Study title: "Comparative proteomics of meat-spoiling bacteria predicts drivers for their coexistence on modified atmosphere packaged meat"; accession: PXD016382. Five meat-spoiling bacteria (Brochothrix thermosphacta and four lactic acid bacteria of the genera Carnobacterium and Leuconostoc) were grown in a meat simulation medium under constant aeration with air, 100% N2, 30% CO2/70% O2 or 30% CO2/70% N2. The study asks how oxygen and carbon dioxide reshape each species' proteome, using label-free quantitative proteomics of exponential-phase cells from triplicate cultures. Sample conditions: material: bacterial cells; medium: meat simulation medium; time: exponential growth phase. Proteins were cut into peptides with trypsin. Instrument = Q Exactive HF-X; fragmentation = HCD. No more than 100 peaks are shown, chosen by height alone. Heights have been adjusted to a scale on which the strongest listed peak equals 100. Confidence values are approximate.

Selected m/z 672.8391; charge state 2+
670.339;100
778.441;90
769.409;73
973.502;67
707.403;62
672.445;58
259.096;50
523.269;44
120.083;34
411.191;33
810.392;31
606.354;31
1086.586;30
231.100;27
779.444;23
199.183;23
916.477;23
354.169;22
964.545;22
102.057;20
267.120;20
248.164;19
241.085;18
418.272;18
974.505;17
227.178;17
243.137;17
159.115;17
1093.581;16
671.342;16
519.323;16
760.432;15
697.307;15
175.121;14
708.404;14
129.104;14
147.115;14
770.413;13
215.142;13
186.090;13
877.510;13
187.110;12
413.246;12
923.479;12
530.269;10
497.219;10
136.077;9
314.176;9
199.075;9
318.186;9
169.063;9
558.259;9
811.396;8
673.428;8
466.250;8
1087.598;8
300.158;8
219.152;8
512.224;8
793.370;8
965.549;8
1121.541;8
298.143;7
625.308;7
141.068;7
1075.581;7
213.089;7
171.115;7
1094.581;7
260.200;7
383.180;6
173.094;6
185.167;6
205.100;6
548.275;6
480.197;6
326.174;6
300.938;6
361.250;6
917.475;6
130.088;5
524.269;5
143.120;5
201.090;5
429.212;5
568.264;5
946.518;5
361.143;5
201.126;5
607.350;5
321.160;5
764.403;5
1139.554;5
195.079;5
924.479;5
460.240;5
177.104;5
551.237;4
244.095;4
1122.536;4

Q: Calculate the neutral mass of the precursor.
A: That works out to 1343.664 Da: (m/z − 1.00728) × 2.

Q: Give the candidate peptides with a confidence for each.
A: EELGFVFGGAYR
P(correct): 0.99
Runners-up: none close

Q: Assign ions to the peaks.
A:
102.057: a1
120.083: Imm-F
136.077: Imm-Y
143.120: internal LG-CO
171.115: internal LG
175.121: y1
177.104: internal GF-CO
186.090: internal GGA
205.100: internal GF
215.142: internal EL-CO
231.100: a2
241.085: b2-H2O
243.137: internal EL
259.096: b2
300.158: internal ELG
318.186: internal LGF
321.160: y2-NH3
354.169: b3-H2O
411.191: b4-H2O
466.250: y4
523.269: y5
524.269: y5 isotope
558.259: b5-H2O
670.339: y6
671.342: y6 isotope
769.409: y7
770.413: y7 isotope
916.477: y8
917.475: y8 isotope
973.502: y9
974.505: y9 isotope
1086.586: y10
1087.598: y10 isotope

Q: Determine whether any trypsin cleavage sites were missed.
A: None.

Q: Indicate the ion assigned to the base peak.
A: m/z 670.339 is y6: the last 6 residues (FGGAYR), charge 1+.

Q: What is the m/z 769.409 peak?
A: The ion observed at m/z 769.409 is y7. It represents the last 7 residues (VFGGAYR), charge 1+.

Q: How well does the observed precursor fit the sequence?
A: Calc. m/z 672.8328, error +9.4 ppm.